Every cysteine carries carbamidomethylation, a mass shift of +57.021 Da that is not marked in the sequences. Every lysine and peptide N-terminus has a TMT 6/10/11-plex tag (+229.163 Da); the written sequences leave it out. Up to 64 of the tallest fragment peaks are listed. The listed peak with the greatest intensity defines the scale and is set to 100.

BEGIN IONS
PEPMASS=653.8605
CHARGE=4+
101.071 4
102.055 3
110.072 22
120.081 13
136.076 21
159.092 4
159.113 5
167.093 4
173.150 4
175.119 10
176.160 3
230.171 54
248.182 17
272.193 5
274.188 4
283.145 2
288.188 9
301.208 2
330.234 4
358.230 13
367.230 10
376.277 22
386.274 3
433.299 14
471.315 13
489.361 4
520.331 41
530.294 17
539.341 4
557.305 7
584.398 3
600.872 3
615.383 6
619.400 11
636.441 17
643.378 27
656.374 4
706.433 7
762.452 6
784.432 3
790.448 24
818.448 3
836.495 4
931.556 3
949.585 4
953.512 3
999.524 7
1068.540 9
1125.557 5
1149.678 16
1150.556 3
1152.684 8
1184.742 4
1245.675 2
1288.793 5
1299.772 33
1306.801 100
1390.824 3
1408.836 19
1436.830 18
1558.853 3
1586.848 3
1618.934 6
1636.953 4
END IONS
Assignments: y1+ 175.119, b1+ 358.230, b2+ 471.315, b3+ 584.398, b6+ 1184.742, b7+ 1299.772, b8+ 1436.830, b10+ 1636.953, y5-CH4SO+ 557.305, y6-CH4SO+ 656.374, y7-CH4SO+ 784.432, y9-CH4SO+ 999.524, b10-H2O+ 1618.934, a1+ 330.234, a8+ 1408.836, Q immonium 101.071, E immonium 102.055, H immonium 110.072, intact tag 230.171
Top hit: QLIQDKDHLSQQVGM[Oxidation]LER (confidence 90%)
PTMs: oxidation on M15; Mass error: -1.1 ppm; Explained intensity: 32%; Bonds covered: 8 of 17; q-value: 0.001; Protein: FYVE and coiled-coil domain-containing protein 1 (FYCO1, Q9BQS8); Organism: Homo sapiens; Neutral mass: 2611.413 Da

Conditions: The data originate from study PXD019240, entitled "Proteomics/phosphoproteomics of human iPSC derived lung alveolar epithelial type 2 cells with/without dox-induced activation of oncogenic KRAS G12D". The biological material was derived from Homo sapiens. Recorded for this sample: strain: iPSC line with NKX2-1 GFP and SFTPC tdTomato reporters; material: iPSC-derived alveolar epithelial type 2 cells; genotype: doxycycline-inducible KRAS G12D in AAVS1; extract: whole proteome; tmt mix: doxycycline vs vehicle. Digestion protease: trypsin. For these measurements the instrument was Q Exactive HF-X. Note that fragments of known charge are reported as if singly charged.